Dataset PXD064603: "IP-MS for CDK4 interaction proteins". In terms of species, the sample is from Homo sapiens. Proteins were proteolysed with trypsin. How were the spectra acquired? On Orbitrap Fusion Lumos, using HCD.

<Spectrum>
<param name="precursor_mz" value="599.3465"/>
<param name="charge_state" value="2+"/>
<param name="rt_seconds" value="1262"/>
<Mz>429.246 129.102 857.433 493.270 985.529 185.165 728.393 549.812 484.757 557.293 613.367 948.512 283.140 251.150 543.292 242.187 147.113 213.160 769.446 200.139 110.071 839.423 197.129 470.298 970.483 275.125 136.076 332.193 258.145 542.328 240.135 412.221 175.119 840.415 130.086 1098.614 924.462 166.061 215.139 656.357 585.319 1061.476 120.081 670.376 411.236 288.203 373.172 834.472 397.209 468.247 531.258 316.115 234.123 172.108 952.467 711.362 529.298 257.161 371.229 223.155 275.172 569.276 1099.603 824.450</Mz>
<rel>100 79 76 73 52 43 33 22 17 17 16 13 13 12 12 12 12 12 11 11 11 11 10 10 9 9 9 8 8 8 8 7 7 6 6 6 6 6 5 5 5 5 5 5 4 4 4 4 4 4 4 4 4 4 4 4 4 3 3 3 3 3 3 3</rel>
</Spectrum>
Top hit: VLKEDALPGQK
Certainty: 0.99
Not ruled out: none close
Molecular formula: C53H92N14O17 | Monoisotopic mass: 1196.6765 Da | Precursor error: +1.6 ppm | Taxon: Homo sapiens | Observed mass: 1196.678 Da | Termini: one end was not made by the enzyme | Stretches of unproven order: none
Matched peaks: y1-H2O 129.102 | y1-NH3 130.086 | y1 147.113 | a2 185.165 | b2 213.160 | LK internal 242.187 | y2-H2O 257.161 | y2-NH3 258.145 | y2 275.172 | PGQ internal 283.140 | EDA internal 316.115 | y3 332.193 | LKE internal 371.229 | KED internal 373.172 | DALP internal 397.209 | y4-H2O 411.236 | y4-NH3 412.221 | y4 429.246 | b4 470.298 | y9-NH3 2+ 484.757 | y9 2+ 493.270 | y5 542.328 | y10 2+ 549.812 | b5 585.319 | y6 613.367 | b6 656.357 | y7-NH3 711.362 | y7 728.393 | b7 769.446 | y8-H2O 839.423 | y8-NH3 840.415 | y8 857.433 | y9 985.529 | y10 1098.614